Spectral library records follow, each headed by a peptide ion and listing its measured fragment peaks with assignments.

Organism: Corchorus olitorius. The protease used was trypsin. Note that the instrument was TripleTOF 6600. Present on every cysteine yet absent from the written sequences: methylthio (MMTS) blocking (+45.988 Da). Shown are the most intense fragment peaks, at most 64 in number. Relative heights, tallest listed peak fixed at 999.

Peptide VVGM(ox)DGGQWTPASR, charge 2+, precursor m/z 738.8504
130.079 749
171.093 500
175.116 999 y1
188.024 514
188.054 250
199.141 749 b2
204.076 500
301.150 500
301.181 500
326.145 500
370.131 500
370.170 500
396.146 250
396.182 250
430.231 500 y4
430.273 500
531.250 500
531.287 999 y5
542.176 500
542.217 250
552.690 500
582.180 500
582.223 250
717.337 250 y6
717.382 500
959.449 500 y9
959.497 250
960.421 250
960.478 250
978.313 250
978.374 500
1050.486 208
1056.521 208
1073.539 208
1074.510 342
1085.591 208
1093.449 208
1160.459 208
1185.527 500
1362.723 208
1470.670 208
1559.479 208
1751.806 221
Chance of being right: 0.99

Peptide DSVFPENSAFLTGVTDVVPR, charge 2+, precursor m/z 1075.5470
120.084 818
138.054 363
185.141 273
187.102 272
226.121 363
227.102 278
235.109 272
255.159 363
272.164 999 y2
284.125 636 b3-18
302.145 363 b3
323.150 363
342.149 363
348.147 272
355.182 273
371.252 272 y3
388.268 272
425.250 187
454.220 545
470.305 726 y4
487.216 272
487.275 454
557.278 272
559.306 363
601.255 272
618.302 363
681.266 182
683.325 363
686.326 182
686.374 182 y6
733.352 272
770.282 182
770.331 182
793.357 182
816.366 182
817.428 363
819.503 182
842.483 363 y8
918.403 182
925.484 182 y9-18
935.908 363
943.465 273
943.533 454 y9
999.344 182
1030.864 182
1056.616 369 y10
1056.690 182
1127.573 182
1132.599 182
1159.668 182
1203.679 363 y11
1204.723 363
1207.688 182
1274.619 187
1274.701 273 y12
1361.761 272 y13
1379.652 182
1475.776 299 y14
1476.641 182
1587.805 182 y15-17
1657.820 182
1684.804 187 y16-17
1701.863 454 y16
1701.933 273
Chance of being right: 0.99

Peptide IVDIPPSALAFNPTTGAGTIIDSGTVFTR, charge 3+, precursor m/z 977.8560
175.116 176 y1
185.166 230 a2
198.122 118
201.119 176 int TV
213.079 118
213.158 353 b2
213.187 118
217.102 235
219.149 176
222.090 118
264.138 176
282.150 411
313.152 176 int NPT
328.187 881 b3
353.177 294 int PPSA
369.212 235 int PSAL
406.209 176 y3-17
412.180 176
423.235 235 y3
438.256 180
448.255 176
466.265 235 int PPSAL
509.289 353
522.299 176 y4
537.303 758 int PPSALA
568.802 176
597.256 121
623.358 294 y5
646.268 176
666.340 235
684.374 411
698.234 235
728.734 235
767.392 999 y7
768.424 235
769.444 176
781.376 176
798.409 411
863.453 176
882.418 470 y8
912.462 176
995.451 134
995.521 709 y9
1011.497 118
1011.554 118
1064.517 118
1074.563 176
1079.531 118
1108.612 176 y10
1110.314 118
1154.567 118
1191.668 118 y11-18
1209.649 170 y11
1266.648 529 y12
1337.664 118 y13
1394.696 297 y14
1478.788 118 y15-17
1495.824 118 y15
1496.713 118
1658.863 118
1675.894 118 y17-18
1676.869 235 y17-17
1693.825 118 y17
1790.902 125 y18-17
Chance of being right: 0.99